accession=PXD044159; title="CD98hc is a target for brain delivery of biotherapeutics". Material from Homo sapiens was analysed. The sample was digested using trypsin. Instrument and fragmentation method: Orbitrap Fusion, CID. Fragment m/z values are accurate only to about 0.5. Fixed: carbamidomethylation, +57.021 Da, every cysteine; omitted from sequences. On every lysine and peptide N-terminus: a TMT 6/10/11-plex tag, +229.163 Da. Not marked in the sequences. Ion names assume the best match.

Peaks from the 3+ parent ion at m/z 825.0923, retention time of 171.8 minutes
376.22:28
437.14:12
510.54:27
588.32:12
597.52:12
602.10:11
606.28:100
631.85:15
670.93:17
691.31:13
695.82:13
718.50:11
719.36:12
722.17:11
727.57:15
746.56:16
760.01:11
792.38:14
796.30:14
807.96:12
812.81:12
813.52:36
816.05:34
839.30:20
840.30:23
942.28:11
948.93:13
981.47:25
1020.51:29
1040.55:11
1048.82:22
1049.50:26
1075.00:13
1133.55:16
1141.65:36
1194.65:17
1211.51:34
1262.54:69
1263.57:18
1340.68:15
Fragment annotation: y1 +K (376.22), y5 (796.30), y9 (1211.51), y9++ (606.28), y10 +E (1340.68), y10++ (670.93), y11++ +L (727.57), b3 +EEN (602.10), b7 (1020.51), b8 +L (1133.55), b9 +E (1262.54), b9++ (631.85), b13++ (839.30), y11-H2O++ (718.50), b17-H2O++ or y7-NH3 (1040.55), b9 13C (1263.57)
Peptide call: EENLTGFLEPGNFGESFK
Confidence: 90%
Modifications: only the fixed ones
Molecular formula: C107[13C]8H171N23[15N]2O35
Explained intensity: 49%
Bonds covered: 6 of 17
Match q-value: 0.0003
Source protein: Retinoblastoma-like protein 2 (RBL2, Q08999)
Order not fixed by the main ion series: E1-N3, L4-F7, P10-F13, G14-F17